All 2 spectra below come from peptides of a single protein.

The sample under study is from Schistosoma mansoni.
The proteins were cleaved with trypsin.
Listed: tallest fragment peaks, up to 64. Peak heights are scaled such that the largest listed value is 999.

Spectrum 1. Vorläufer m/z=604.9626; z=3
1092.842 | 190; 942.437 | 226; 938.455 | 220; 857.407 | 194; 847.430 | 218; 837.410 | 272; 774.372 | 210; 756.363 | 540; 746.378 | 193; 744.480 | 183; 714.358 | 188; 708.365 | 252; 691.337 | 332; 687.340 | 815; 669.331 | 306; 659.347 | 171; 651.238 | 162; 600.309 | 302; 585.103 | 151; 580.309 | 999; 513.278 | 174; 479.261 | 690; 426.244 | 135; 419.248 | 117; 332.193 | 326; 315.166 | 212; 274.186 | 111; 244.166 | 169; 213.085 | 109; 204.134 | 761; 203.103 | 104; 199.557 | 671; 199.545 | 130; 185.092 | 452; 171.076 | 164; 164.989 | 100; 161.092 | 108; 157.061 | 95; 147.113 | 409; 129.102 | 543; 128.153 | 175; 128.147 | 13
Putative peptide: RPATSSSSTTEQTFQGK [very strong, 99%]
Fragment matches: 129.102: y1-H2O | 147.113: y1 | 185.092: internal-TT-H2O | 203.103: internal-TT | 204.134: y2 | 315.166: y3-NH3 | 332.193: y3 | 426.244: b4 | 479.261: y4 | 513.278: b5 | 580.309: y5 | 600.309: b6 | 659.347: a7 | 669.331: b7-H2O | 687.340: b7 | 691.337: y6-NH3 | 708.365: y6 | 746.378: a8 | 756.363: b8-H2O | 774.372: b8 | 837.410: y7 | 857.407: b9-H2O | 938.455: y8

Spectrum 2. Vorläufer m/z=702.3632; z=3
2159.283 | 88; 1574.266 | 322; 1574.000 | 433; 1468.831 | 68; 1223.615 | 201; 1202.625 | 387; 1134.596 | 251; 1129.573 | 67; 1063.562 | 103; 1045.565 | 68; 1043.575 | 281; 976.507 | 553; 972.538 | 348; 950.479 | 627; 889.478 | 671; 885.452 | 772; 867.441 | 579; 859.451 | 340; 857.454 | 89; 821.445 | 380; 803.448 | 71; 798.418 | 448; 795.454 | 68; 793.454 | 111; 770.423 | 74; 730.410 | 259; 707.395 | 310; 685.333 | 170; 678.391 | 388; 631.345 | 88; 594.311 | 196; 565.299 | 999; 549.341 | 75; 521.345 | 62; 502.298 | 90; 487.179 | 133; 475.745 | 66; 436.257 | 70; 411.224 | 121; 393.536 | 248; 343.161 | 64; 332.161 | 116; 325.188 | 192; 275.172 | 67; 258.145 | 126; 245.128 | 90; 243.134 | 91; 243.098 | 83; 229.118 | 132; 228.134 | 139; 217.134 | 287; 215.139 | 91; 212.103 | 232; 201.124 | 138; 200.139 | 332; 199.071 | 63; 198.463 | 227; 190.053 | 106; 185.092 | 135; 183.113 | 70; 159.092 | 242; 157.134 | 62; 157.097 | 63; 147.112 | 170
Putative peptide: (ac)-M(ox)ERPLLSPFSPNLPYSAK [very strong, 99%]
Fragment matches: 147.112: y1 | 190.053: b1 | 200.139: y2-H2O | 201.124: y2-NH3 | 325.188: internal-PNL | 332.161: internal-SPF | 565.299: y5 | 685.333: b5 | 770.423: a6 | 798.418: b6 | 857.454: a7 | 867.441: b7-H2O | 885.452: b7 | 889.478: y8 | 976.507: y9 | 1129.573: b9 | 1202.625: y11-H2O
Probably mixed in: RHQTALNELALEVENLQK/3 at m/z 702.71, with 275.172: y2 | 502.298: y4 | 594.311: b5 | 631.345: y5 | 707.395: b6 | 730.410: y6 | 859.451: y7 | 950.479: b8 | 972.538: y8 | 1043.575: y9 | 1063.562: b9 | 1134.596: b10

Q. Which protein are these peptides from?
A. Putative signal recognition particle 19 kD protein (G4VIQ2).

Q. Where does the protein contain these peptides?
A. MERPLLSPFSPNLPYSAK (1-18), RPATSSSSTTEQTFQGK (125-141).

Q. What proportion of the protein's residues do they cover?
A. Covered: 35 of 148 residues = 24%.